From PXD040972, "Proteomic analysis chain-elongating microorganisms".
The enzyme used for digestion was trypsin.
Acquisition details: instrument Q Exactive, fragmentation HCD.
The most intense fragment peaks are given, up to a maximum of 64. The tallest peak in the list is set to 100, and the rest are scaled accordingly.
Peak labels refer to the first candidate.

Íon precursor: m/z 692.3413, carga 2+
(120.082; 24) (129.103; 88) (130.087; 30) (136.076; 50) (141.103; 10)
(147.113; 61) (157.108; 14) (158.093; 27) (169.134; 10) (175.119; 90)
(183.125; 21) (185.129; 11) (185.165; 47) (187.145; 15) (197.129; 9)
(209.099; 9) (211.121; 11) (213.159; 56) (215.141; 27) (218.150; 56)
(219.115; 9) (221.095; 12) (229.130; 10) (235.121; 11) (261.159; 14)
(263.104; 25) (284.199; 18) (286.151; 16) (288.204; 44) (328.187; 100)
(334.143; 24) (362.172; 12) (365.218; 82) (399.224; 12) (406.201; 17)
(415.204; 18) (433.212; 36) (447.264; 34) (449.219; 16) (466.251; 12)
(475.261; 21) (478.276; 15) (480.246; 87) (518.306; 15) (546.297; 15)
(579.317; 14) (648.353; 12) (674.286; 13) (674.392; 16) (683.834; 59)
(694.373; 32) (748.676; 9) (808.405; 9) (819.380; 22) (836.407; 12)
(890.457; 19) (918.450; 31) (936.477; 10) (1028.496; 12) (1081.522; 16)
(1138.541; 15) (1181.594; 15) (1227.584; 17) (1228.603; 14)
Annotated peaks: 175.119 [y_1]; 466.251 [y_4]; 808.405 [y_8]; 1028.496 [y_10]; 1227.584 [y_12]; 819.380 [b_8]; 918.450 [b_9]; 1081.522 [b_10]; 1138.541 [b_11]; 157.108 [y_1-18]; 158.093 [y_1-17]; 229.130 [y_2-17]; 286.151 [y_3-17]; 449.219 [y_4-17]; 211.121 [b_2-17]; 674.286 [b_6-17]; 890.457 [a_9]; 683.834 [prec-17^2]; 136.076 [imm Y]
First choice: RAQGYDGAVYGAR
Certainty: 99%
Molecular formula: C59H90N20O19 | Error: -0.8 ppm | Bond coverage: 8 of 12 | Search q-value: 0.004 | Stretches of unproven order: A2-Q3, G4-Y5, D6-A8